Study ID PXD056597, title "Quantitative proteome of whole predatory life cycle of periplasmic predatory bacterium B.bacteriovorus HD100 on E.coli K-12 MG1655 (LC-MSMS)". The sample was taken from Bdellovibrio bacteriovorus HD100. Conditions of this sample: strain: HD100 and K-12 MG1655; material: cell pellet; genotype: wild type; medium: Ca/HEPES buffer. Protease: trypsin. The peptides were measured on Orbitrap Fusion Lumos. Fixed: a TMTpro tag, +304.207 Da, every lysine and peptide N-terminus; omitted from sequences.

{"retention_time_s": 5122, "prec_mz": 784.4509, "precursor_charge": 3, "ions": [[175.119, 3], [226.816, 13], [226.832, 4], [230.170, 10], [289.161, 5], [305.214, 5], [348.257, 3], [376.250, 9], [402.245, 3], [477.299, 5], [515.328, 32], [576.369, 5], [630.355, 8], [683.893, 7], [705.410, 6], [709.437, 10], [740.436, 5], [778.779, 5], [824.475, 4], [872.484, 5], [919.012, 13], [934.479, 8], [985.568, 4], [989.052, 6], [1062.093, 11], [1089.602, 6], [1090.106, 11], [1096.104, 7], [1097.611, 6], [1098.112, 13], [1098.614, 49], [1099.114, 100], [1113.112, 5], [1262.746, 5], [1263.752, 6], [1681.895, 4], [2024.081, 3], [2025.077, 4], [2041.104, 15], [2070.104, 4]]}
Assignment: ATVENDKLLEDLLGGR
Probability correct: 99%
Modified residues: only the fixed ones; Calculated monoisotopic mass: 2350.3353 Da; Cleavages seen: 12 of 15; From protein: Uncharacterized protein (B9G79_16225, A0A1Z3NC10); Protein positions: 64-79; Taxon: Bdellovibrio bacteriovorus; Order taken from the database: N5-D6, L9-E10
Fragment matches:
175.12,y1
289.16,y3
305.21,cleaved tag
348.26,a1
376.25,b1
402.25,y4
477.30,b2
515.33,y5
576.37,b3
630.36,y6
683.89,b7²⁺
705.41,b4
709.44,y10²⁺
740.44,b8²⁺
778.78,precursor-NH3³⁺
872.48,y8
919.01,b11²⁺
934.48,b6
985.57,y9